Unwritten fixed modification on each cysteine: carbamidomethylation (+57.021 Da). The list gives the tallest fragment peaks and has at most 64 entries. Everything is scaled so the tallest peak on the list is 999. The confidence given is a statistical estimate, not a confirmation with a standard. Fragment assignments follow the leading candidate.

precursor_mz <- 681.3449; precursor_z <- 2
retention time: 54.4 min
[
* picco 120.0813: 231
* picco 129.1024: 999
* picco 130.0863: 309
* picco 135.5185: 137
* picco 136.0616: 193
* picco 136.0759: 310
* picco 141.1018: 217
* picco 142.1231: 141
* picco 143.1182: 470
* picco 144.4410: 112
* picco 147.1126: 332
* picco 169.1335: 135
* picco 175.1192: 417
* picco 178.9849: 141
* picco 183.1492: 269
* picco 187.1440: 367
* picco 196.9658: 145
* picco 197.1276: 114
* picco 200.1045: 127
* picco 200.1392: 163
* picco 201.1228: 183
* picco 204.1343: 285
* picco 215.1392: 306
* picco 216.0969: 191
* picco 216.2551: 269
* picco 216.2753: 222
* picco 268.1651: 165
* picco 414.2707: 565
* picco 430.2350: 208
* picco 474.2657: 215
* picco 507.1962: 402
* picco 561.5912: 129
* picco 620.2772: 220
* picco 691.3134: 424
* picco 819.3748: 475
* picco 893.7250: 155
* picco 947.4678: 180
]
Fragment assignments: [(175.1192, "y1"), (507.1962, "y4"), (620.2772, "y5"), (691.3134, "y6"), (819.3748, "y7"), (215.1392, "b2"), (430.2350, "b4"), (197.1276, "b2-H2O"), (187.1440, "a2")]
Top candidate: LTTNLQAIGCDR
Estimated probability: 99%
Runners-up: none close
Chemical formula: C55H96N18O20S
Intensity explained: 30%
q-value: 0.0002
Protein: DNA helicase (PMI2478, B4EWU5)
Species: Proteus mirabilis
Measured neutral mass: 1360.675 Da
Stretches of unproven order: L1-T2, T3-N4, G9-D11

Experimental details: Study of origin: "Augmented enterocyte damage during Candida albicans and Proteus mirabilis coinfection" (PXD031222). The study's record names Candida albicans and Proteus mirabilis HI4320. The sample: strain: HI4320; medium: KBM cell culture medium; treatment: none (unconditioned medium); time: 5 h. Protein digestion was performed with trypsin. Instrument of acquisition: Q Exactive HF.